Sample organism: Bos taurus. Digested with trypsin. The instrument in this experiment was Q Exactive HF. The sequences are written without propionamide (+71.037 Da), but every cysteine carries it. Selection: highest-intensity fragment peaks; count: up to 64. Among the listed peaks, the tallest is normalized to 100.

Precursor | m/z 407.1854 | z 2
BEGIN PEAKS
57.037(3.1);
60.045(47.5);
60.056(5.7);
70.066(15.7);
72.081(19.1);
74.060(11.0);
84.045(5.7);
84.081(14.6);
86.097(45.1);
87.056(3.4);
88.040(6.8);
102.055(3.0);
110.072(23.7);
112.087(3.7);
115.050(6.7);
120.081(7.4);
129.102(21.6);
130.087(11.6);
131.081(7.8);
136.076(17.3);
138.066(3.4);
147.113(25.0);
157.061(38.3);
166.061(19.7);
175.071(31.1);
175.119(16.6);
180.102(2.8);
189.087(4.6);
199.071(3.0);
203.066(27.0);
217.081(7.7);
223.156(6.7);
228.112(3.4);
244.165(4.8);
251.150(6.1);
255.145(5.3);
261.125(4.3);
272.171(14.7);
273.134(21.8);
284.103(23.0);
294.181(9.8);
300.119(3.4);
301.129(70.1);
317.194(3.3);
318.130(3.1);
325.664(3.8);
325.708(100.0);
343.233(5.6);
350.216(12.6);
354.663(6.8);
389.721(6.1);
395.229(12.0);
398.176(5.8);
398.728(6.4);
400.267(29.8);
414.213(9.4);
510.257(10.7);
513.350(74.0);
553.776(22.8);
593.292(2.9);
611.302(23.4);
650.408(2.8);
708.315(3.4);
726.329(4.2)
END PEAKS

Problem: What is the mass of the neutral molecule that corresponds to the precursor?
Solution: That works out to 812.356 Da: (m/z − 1.00728) × 2.

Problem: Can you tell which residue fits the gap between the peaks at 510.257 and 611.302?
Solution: Spacing 101.045 -> threonine (T), residue mass 101.048.

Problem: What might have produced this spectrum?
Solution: SDTDTFK
Confidence: confident, 99%

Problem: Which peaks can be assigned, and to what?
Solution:
60.05,a1
175.07,a2
203.07,b2
147.11,y1
611.30,y5
129.10,y1-H2O
84.08,imm K-NH3
395.23,y3
130.09,y1-NH3
74.06,imm T
510.26,y4
294.18,y2
120.08,imm F
88.04,imm D
354.66,y6-H2O++
398.18,precursor-H2O++
726.33,y6
708.32,y6-H2O
300.12,internal-TDT-H2O
318.13,internal-TDT
593.29,y5-H2O

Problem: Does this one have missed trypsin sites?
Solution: Zero.

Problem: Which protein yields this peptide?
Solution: Carnitine O-palmitoyltransferase 2, mitochondrial (CPT2, Q2KJB7), residues 183 to 189.

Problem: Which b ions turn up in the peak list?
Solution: b2.

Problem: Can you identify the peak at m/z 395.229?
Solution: Assignment for m/z 395.229: y3, i.e. the last 3 residues (TFK), charge 1+.